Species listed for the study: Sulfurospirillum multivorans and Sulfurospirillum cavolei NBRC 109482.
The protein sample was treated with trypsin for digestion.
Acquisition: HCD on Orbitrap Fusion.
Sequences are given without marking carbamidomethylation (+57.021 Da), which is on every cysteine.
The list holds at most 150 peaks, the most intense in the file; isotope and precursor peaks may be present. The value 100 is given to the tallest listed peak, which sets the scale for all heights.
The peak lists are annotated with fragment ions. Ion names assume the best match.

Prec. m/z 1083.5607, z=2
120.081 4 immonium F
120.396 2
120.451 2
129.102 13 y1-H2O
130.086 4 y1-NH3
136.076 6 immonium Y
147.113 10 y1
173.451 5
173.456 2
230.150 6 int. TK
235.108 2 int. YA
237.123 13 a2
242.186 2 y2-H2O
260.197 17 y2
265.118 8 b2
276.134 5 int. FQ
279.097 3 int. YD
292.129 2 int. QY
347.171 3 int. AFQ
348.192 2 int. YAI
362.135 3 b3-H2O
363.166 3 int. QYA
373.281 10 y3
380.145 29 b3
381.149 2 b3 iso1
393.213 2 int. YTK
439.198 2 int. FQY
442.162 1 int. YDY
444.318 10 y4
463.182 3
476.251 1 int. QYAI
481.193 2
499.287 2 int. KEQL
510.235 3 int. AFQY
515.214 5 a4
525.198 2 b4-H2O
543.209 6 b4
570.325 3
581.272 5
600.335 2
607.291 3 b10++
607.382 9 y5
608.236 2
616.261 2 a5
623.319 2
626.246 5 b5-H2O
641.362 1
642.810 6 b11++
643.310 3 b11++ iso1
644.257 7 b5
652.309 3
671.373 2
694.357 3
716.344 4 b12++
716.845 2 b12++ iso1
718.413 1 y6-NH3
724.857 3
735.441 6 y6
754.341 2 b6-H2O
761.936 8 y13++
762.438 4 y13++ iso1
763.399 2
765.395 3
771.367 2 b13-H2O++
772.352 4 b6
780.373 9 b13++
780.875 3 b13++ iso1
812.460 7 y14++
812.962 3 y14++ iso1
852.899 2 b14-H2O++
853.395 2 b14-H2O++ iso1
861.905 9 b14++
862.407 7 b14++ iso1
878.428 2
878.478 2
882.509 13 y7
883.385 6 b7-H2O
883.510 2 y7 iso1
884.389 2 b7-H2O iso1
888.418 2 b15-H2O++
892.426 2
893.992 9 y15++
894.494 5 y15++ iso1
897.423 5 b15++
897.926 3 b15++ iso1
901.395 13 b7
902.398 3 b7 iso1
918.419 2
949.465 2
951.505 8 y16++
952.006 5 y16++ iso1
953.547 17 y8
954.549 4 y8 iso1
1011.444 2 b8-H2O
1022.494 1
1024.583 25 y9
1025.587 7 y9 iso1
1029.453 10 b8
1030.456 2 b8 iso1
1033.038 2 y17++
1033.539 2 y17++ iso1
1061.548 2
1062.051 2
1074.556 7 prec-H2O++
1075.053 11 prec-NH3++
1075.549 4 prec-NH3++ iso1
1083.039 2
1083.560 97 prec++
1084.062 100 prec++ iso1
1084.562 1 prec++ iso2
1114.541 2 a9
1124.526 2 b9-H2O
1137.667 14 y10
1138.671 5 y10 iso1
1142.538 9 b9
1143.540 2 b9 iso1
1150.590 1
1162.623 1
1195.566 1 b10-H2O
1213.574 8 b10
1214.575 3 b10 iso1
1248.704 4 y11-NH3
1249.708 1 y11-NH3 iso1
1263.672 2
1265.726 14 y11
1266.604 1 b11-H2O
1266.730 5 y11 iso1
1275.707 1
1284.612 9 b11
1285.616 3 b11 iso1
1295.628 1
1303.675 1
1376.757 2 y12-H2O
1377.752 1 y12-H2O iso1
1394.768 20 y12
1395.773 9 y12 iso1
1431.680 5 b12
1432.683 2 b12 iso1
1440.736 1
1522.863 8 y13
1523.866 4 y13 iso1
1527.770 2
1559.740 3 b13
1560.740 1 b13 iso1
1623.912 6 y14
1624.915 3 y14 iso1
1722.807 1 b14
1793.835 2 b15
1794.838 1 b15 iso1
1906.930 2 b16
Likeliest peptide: TYDYTKEQLAAFQYAIIK
Certainty: 0.99
Intensity explained: 92%
Backbone bonds with an ion: 17 of 17
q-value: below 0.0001
Protein match: Peptidyl-prolyl cis-trans isomerase (ppiA, A0AA86AKK2)
Residues: 6-23
Organism: Sulfurospirillum multivorans
Neutral mass: 2165.107 Da